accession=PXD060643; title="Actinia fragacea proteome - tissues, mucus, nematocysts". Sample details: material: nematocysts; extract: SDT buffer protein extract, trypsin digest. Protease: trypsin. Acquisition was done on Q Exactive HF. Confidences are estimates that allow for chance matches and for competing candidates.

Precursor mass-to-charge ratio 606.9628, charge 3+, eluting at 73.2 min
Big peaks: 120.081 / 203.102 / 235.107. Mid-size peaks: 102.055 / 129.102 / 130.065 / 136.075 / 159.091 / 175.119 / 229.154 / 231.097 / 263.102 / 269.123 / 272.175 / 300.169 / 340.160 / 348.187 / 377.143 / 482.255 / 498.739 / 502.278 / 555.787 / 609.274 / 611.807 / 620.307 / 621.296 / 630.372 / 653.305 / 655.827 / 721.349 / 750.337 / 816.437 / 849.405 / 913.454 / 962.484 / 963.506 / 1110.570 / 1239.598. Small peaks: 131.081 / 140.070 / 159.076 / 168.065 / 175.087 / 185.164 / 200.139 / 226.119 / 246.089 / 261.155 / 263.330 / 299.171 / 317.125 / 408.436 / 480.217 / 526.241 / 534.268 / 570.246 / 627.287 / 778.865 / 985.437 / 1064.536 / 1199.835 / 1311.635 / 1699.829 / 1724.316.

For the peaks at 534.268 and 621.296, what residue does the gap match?
The spacing comes out at 87.028. That corresponds to serine (S), residue mass 87.032.

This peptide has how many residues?
It has 16 residues.

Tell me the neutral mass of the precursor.
1817.867 Da [(m/z − 1.00728) × 3].

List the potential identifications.
TEPGNAWTLVESWSNK [0.99]

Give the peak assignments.
* 203.10 = a2
* 750.34 = y6
* 231.10 = b2
* 159.09 = imm W
* 129.10 = y1-H2O
* 849.41 = y7
* 621.30 = y5
* 340.16 = internal-PGNA
* 348.19 = y3
* 269.12 = internal-PGN
* 102.06 = imm E
* 962.48 = y8
* 261.16 = y2
* 526.24 = internal-PGNAW
* 534.27 = y4
* 627.29 = internal-PGNAWT
* 570.25 = b6
* 131.08 = y2(2+)
Probably mixed in: DFNMAEFFGEKPVMR, charge 3, m/z 606.62; its peaks: y1 175.12, b2 263.10, b3 377.14, y4 502.28, y5 630.37, y7 816.44, y8 963.51, y9 1110.57